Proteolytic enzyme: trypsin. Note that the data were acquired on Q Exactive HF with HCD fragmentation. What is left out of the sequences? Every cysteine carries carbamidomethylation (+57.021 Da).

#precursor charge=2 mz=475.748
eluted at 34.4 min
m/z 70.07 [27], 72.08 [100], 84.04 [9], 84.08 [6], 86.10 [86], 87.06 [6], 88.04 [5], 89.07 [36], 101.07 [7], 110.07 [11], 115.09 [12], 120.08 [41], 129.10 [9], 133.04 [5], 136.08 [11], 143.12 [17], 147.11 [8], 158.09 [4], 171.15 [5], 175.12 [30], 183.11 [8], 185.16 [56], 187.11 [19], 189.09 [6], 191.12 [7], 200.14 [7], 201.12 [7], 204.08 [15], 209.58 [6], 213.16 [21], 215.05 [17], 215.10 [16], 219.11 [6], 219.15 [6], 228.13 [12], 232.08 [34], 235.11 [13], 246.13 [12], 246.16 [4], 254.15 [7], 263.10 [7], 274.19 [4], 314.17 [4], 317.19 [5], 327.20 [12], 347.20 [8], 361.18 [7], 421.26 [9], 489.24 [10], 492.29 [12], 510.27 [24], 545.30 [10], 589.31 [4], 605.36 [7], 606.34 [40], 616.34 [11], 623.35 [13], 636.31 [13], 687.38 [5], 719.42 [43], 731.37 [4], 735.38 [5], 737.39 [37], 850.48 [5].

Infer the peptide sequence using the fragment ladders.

A precursor at m/z 475.748 with charge 2+ means a neutral mass of 949.481 Da.

Here is the y series, read from the C-terminus and starting from water plus a proton (19.018):
y1 175.12: +156.10 = R
y2 274.19: +99.07 = V
y3 421.26: +147.07 = F
y4 492.29: +71.03 = A
y5 606.34: +114.05 = N
y6 719.42: +113.08 = L/I
From the final y ion to the full peptide (MH+): 231.07 = a gap consistent with A + C(+57.02)

From these steps alone: [231.07]LNAFVR. L is written for L/I.

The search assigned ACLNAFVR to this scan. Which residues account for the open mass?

231.07 Da is AC(+57.02), whose residues add up to 231.068.
Peptide mass: 949.480 Da (calculated).

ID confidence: 99%
Annotated peaks:
m/z 72.08: Imm-V
m/z 86.10: Imm-L/I
m/z 87.06: Imm-N
m/z 120.08: Imm-F
m/z 133.04: Imm-C(cam)
m/z 158.09: y(1)-NH3
m/z 175.12: y(1)
m/z 191.12: internal-AF-CO
m/z 200.14: internal-LN-CO
m/z 204.08: a(2)
m/z 219.11: internal-AF
m/z 228.13: internal-LN
m/z 232.08: b(2)
m/z 274.19: y(2)
m/z 421.26: y(3)
m/z 492.29: y(4)
m/z 589.31: y(5)-NH3
m/z 606.34: y(5)
m/z 719.42: y(6)
Probable co-eluting peptide: VLNLYTAR/2 at m/z 475.28, with b(2) 213.16, y(2) 246.16, b(3) 327.20, y(3) 347.20, y(4) 510.27, y(5) 623.35, y(6) 737.39, y(7) 850.48